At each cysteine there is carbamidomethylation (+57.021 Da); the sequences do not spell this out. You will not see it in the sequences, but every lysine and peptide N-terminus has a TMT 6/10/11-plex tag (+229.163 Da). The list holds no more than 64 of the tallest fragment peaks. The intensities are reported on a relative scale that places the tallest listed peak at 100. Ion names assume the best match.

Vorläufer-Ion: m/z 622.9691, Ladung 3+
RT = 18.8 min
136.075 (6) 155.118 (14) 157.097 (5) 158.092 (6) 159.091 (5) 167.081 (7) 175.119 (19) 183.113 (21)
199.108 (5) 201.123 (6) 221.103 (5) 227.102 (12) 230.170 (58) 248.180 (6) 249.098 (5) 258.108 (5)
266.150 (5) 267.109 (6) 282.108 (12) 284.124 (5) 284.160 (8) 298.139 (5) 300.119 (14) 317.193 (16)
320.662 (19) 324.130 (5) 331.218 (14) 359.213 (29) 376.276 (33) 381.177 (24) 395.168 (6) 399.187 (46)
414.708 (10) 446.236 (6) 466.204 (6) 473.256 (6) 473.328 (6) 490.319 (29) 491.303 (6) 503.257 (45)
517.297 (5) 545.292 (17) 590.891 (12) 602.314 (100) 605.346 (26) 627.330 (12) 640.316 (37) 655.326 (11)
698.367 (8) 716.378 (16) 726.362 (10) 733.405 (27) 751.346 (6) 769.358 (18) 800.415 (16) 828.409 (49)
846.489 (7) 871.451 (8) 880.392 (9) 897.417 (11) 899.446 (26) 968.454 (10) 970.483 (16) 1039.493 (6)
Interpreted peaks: [(175.119, "y1+"), (317.193, "y3+"), (446.236, "y4+"), (503.257, "y5+"), (640.316, "y6+"), (320.662, "y6++"), (769.358, "y7+"), (897.417, "y8+"), (968.454, "y9+"), (1039.493, "y10+"), (359.213, "b1+"), (545.292, "b2+"), (602.314, "b3+"), (828.409, "b5+"), (899.446, "b6+"), (970.483, "b7+"), (158.092, "y1-NH3+"), (751.346, "y7-H2O+"), (880.392, "y8-NH3+"), (331.218, "a1+"), (517.297, "a2+"), (800.415, "a5+"), (871.451, "a6+"), (199.108, "PE-CO internal"), (227.102, "PE internal"), (249.098, "EH-H2O internal"), (258.108, "QE internal"), (267.109, "EH internal"), (284.124, "GPE internal"), (298.139, "PEA internal"), (324.130, "EHG internal"), (395.168, "QEH internal"), (466.204, "AQEH internal"), (159.091, "W immonium"), (230.170, "whole tag")]
Possible identities:
1. EWGPEAAQEHGEAAR	confident
Theoretical neutral mass: 1865.8859 Da; Mass error: -0.2 ppm; Intensity explained: 60%; Cleavages seen: 12 of 14; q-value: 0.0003; Residues the ladder does not order: P4-E5

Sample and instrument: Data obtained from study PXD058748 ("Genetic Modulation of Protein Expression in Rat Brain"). Species of origin: Rattus norvegicus. Protease: trypsin. Acquired on Orbitrap Fusion with HCD.